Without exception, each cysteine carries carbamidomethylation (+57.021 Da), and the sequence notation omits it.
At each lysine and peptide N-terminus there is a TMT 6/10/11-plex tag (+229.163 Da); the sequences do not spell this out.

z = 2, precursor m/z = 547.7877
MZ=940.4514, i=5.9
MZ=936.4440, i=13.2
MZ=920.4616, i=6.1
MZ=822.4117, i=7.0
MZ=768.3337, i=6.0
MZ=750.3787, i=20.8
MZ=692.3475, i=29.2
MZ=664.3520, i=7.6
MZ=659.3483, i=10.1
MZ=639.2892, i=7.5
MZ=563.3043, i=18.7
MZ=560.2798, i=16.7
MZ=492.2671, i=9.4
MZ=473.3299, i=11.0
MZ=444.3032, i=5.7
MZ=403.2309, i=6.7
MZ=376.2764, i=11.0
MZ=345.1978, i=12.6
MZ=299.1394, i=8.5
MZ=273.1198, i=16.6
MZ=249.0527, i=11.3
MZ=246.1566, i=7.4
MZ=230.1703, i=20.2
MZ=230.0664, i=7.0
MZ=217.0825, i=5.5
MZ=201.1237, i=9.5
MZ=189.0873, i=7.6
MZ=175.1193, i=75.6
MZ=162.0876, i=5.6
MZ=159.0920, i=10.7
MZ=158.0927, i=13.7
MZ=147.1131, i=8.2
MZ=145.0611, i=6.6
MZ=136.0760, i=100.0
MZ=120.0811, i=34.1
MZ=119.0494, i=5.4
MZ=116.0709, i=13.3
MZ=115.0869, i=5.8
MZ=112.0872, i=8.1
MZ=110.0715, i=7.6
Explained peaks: 175.1193 y1, 403.2309 y3, 750.3787 y6, 345.1978 b1, 492.2671 b2, 563.3043 b3, 692.3475 b4, 920.4616 b6, 158.0927 y1-17, 273.1198 y2-17, 664.3520 a4, 112.0872 immonium R-17, 120.0811 immonium F, 230.1703 whole tag
Rank 1: DFAEIDR
Probability: 99%
Modified residues: only the fixed ones; Molecular formula: C45[13C]4H76N11[15N]O16; Precursor error: +0.2 ppm; Matched intensity: 47%; Bonds covered: 5 of 6; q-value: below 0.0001; Source protein: LYR motif-containing protein 4 homolog (bcn92, O46098); Measured neutral mass: 1093.561 Da; Residues whose order the peaks leave open: I5-D6

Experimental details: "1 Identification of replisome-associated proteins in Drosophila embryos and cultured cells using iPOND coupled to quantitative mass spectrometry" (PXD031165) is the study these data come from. Source organism: Drosophila melanogaster. The protease used was trypsin. These are HCD spectra.